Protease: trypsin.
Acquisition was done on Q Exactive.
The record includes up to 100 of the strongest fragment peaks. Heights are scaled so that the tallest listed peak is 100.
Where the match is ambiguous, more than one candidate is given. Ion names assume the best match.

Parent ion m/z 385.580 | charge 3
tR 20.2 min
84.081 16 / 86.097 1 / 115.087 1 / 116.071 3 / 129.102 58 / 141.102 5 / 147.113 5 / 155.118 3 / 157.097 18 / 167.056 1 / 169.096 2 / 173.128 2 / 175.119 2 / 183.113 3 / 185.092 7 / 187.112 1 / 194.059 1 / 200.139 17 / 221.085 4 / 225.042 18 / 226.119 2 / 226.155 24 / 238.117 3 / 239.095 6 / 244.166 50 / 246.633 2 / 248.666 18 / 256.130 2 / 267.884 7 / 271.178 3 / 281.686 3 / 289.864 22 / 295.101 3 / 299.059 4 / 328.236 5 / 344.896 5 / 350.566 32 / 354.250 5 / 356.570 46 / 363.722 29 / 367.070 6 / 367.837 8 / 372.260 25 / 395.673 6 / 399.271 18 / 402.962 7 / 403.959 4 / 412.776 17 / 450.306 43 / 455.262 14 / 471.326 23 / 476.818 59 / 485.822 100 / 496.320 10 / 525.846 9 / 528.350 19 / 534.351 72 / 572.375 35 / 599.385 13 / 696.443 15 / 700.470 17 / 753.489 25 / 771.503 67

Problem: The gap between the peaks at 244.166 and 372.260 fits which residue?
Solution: Spacing 128.094 -> lysine (K), residue mass 128.095.

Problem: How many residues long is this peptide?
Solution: Its length is 11 residues.

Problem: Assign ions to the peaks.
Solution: 147.113 = y1+ | 244.166 = y2+ | 372.260 = y3+ | 471.326 = y4+ | 572.375 = y5+ | 700.470 = y6+ | 771.503 = y7+ | 450.306 = y8++ | 485.822 = y9++ | 534.351 = y10++ | 356.570 = y10+++ | 185.092 = b2+ | 256.130 = b3+ | 455.262 = b5+ | 129.102 = y1-H2O+ | 226.155 = y2-H2O+ | 354.250 = y3-H2O+ | 753.489 = y7-H2O+ | 476.818 = y9-H2O++ | 525.846 = y10-NH3++ | 238.117 = b3-H2O+ | 157.097 = a2+ | 141.102 = internal PA-CO | 169.096 = internal PA | 200.139 = internal AK | 271.178 = internal AKA | 328.236 = internal KAK | 399.271 = internal AKAK | 496.320 = internal PAKAK | 84.081 = immonium K-NH3

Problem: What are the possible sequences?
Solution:
1. SPAKAKTVKPK - almost certain